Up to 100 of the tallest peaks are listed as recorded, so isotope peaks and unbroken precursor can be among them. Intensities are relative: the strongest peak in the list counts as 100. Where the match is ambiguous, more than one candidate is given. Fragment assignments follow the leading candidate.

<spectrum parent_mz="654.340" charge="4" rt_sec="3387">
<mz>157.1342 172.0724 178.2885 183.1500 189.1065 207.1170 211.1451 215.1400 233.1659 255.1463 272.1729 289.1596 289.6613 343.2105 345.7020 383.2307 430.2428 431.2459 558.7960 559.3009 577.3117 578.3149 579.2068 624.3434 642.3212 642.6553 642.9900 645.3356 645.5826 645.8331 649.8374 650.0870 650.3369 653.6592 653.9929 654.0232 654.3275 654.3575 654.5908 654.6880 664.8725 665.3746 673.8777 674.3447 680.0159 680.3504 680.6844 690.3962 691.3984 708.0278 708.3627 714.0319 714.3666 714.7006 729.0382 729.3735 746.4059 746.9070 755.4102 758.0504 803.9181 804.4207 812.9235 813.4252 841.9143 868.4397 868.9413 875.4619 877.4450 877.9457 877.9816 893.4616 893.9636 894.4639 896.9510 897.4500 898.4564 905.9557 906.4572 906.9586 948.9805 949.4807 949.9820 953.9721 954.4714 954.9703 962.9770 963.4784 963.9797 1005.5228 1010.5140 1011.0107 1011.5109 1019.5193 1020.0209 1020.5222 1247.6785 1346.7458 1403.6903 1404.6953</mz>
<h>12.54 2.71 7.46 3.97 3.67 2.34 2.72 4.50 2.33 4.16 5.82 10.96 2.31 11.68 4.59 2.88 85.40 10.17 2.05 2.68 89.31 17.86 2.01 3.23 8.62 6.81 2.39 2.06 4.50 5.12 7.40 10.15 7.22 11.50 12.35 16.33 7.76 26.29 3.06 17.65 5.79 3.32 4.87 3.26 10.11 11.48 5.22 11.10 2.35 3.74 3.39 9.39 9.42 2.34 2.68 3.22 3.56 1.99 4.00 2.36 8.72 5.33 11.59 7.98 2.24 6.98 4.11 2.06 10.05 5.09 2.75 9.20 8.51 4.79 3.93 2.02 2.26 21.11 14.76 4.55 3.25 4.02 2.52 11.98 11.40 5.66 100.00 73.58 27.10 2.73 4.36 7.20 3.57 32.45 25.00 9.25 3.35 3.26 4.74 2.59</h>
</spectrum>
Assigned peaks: internal GN 172.0724; a2 215.1400; y2-NH3 255.1463; y2 272.1729; y5++ 289.1596; y5++ M+1 289.6613; y3 343.2105; y6++ 345.7020; y4 430.2428; y4 M+1 431.2459; b10-H2O++ 558.7960; y5-H2O 559.3009; y5 577.3117; y5 M+1 578.3149; b11++ 624.3434; b17+++ 642.3212; b17+++ M+1 642.6553; b17+++ M+2 642.9900; parent-H2O++++ 649.8374; parent-NH3++++ 650.0870; parent-NH3++++ M+1 650.3369; b12-H2O++ 664.8725; b12-H2O++ M+1 665.3746; b12++ 673.8777; b18+++ 680.0159; b18+++ M+1 680.3504; b18+++ M+2 680.6844; y6 690.3962; y6 M+1 691.3984; b19+++ 729.0382; b19+++ M+1 729.3735; b13-H2O++ 746.4059; b13-H2O++ M+1 746.9070; b13++ 755.4102; b20+++ 758.0504; b14-H2O++ 803.9181; b14-H2O++ M+1 804.4207; b14++ 812.9235; b14++ M+1 813.4252; b15-H2O++ 868.4397; b15-H2O++ M+1 868.9413; b15++ 877.4450; b15++ M+1 877.9457; b16-H2O++ 896.9510; b16-H2O++ M+1 897.4500; b16++ 905.9557; b16++ M+1 906.4572; b16++ M+2 906.9586; b17-H2O++ 953.9721; b17-H2O++ M+1 954.4714; b17-H2O++ M+2 954.9703; b17++ 962.9770; b17++ M+1 963.4784; b17++ M+2 963.9797; b18-H2O++ 1010.5140; b18-NH3++ 1011.0107; b18-NH3++ M+1 1011.5109; b18++ 1019.5193; b18++ M+1 1020.0209; b18++ M+2 1020.5222; b11 1247.6785; b12 1346.7458
Rank 1: ELGVNQDKHLIVYDEGNLFSAPR (confidence 0.99)
Modifications: none
Explained intensity: 78%
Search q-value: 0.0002

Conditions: Material from Escherichia coli was analysed. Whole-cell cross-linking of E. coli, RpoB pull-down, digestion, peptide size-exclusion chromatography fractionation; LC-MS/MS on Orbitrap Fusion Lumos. The sample: fraction: peptide SEC fraction 8. The enzyme used for digestion was trypsin. Mass spectrometer: Orbitrap Fusion Lumos. Fragmentation method: HCD.